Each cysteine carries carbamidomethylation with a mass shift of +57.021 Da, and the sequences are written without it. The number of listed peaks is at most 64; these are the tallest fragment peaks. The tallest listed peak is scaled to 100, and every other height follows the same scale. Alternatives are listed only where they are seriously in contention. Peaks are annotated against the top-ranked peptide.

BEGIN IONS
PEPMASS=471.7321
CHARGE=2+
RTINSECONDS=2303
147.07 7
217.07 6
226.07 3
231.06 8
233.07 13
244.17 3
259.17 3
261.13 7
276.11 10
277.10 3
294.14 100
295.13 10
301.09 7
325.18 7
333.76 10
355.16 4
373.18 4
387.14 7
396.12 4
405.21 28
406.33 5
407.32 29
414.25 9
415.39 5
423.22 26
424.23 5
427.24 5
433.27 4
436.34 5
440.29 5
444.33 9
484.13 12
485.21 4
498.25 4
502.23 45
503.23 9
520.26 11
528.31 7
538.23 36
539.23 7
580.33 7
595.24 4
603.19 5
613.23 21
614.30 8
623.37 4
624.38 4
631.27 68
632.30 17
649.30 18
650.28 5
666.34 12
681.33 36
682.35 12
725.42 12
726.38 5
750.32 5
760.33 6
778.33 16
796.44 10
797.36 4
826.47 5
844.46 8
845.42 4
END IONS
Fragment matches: {"y1": 147.07, "b2-H2O": 259.17, "y2-H2O": 276.11, "y2": 294.14, "y5++": 333.76, "b3-H2O": 387.14, "b3": 405.21, "b3 isotope": 406.33, "y6++": 407.32, "y3": 423.22, "y3 isotope": 424.23, "b4-H2O": 502.23, "b4": 520.26, "y4": 538.23, "y4 isotope": 539.23, "b5-H2O": 631.27, "b5": 649.30, "b5 isotope": 650.28, "y5": 666.34, "b6-H2O": 778.33, "b6": 796.44, "b6 isotope": 797.36}
ID: EFKDEFK
Probability correct: 99%
Modified residues: none
Chemical formula: C44H63N9O14
Theoretical neutral mass: 941.4494 Da
Mass error: +0.2 ppm
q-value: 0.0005
From protein: Hexulose-6-phosphate synthase (sgaH, Q600L4)
Position in protein: 212-218
Species: Mesomycoplasma hyopneumoniae
Measured neutral mass: 941.450 Da
Stretches of unproven order: none

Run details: The study's record names Mesomycoplasma hyopneumoniae 232 and Mycoplasma feriruminatoris. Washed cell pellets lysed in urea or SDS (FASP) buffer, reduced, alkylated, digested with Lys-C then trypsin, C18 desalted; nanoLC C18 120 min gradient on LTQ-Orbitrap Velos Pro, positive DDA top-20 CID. Sample details: strain: 232; material: cells; medium: Hayflick medium without glucose with 0.5% sodium pyruvate; time: 48 h growth. Digestion enzyme: trypsin. MS/MS on LTQ Orbitrap Velos, fragmentation by CID. MS2 resolution: low (0.5 m/z tolerance).